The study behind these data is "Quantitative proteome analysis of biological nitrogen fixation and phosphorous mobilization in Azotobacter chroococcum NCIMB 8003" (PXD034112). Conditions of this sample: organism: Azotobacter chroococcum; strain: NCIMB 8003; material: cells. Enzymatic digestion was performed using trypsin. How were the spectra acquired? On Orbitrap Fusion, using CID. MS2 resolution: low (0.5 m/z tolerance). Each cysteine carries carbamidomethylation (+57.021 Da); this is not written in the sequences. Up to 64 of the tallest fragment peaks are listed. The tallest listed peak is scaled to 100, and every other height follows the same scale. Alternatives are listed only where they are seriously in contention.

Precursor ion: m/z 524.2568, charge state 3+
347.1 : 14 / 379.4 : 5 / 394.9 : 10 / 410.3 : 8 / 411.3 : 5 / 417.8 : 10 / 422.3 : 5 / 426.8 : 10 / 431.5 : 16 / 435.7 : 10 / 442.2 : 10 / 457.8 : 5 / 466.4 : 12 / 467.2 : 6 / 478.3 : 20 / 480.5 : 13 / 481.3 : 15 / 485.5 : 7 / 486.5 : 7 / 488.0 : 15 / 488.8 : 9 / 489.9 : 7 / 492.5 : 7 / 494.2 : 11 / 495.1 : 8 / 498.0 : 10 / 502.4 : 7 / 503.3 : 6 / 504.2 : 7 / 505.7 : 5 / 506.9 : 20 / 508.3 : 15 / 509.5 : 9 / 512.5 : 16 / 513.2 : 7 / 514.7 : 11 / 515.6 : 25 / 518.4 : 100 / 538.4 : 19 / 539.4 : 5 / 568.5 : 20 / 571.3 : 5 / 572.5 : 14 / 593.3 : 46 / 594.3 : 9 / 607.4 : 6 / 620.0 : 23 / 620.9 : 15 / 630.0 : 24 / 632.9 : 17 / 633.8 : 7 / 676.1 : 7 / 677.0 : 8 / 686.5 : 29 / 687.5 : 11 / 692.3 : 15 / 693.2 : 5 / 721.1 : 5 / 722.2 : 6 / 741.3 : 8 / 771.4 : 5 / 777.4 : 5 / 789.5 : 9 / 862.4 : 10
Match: QALDKYCVDMTAR (confident)
Modified residues: only the fixed ones
Chemical formula: C65H107N19O22S2
Matched intensity: 40%
Bond coverage: 8 of 12
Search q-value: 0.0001
Residues whose order the peaks leave open: Q1-A2, M10-R13
Fragment annotation: 347.1 is y3 or y6^2 | 410.3 is b4-H2O | 426.8 is y7^2 | 478.3 is y4 | 508.3 is y8^2 | 518.4 is prec-H2O^3 | 538.4 is b5-H2O or b9-H2O^2 | 572.5 is y9^2 | 593.3 is y5 | 594.3 is y5 isotope | 630.0 is y10^2 | 686.5 is y11^2 | 692.3 is y6 | 693.2 is y6 isotope